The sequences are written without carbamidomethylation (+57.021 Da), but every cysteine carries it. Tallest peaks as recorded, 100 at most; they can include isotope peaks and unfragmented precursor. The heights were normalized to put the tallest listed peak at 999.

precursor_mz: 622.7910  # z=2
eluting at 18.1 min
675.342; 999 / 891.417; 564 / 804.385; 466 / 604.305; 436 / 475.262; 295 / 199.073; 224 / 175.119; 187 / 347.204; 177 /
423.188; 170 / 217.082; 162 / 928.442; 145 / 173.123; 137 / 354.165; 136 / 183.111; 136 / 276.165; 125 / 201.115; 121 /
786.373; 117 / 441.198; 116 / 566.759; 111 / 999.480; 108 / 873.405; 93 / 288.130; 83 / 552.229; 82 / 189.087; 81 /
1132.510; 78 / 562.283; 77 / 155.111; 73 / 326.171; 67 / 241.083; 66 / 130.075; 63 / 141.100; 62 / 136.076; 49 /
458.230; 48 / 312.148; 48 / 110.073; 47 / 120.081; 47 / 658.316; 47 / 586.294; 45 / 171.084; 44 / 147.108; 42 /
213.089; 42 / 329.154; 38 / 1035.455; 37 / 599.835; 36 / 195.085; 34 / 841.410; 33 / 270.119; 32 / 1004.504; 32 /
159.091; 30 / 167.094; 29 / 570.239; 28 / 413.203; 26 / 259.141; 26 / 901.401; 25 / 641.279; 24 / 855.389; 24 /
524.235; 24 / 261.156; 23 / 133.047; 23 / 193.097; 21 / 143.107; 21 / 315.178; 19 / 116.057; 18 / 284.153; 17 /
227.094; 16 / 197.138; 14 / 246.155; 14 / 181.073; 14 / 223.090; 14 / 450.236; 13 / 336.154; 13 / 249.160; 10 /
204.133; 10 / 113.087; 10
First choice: [-17.0265]-QELSEAEQATR
Estimated confidence: near certain, 99%
Lower-ranked matches: none in contention
Mods: cyclisation to pyroglutamate on the N-terminus
Molecular formula: C50H81N15O22
Calculated monoisotopic mass: 1243.5681 Da
Bond coverage: 9 of 10
Residues the ladder does not order: Q1-E2
Peaks accounted for: 175.12 = y1; 276.17 = y2; 347.20 = y3; 475.26 = y4; 604.31 = y5; 675.34 = y6; 804.39 = y7; 891.42 = y8; 1004.50 = y9; 241.08 = b2; 354.17 = b3; 441.20 = b4; 570.24 = b5; 641.28 = b6; 259.14 = y2-NH3; 586.29 = y5-H2O; 658.32 = y6-NH3; 786.37 = y7-H2O; 873.41 = y8-H2O; 336.15 = b3-H2O; 423.19 = b4-H2O; 552.23 = b5-H2O; 213.09 = a2; 326.17 = a3; 413.20 = a4; 189.09 = int SE-CO; 199.07 = int SE-H2O; 217.08 = int SE

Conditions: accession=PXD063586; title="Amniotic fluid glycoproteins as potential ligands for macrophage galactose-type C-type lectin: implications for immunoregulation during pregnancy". The sample material stems from Homo sapiens. Experimental condition: material: amniotic fluid. enzyme=trypsin. The mass spectrometer used for acquisition was Orbitrap Exploris 480.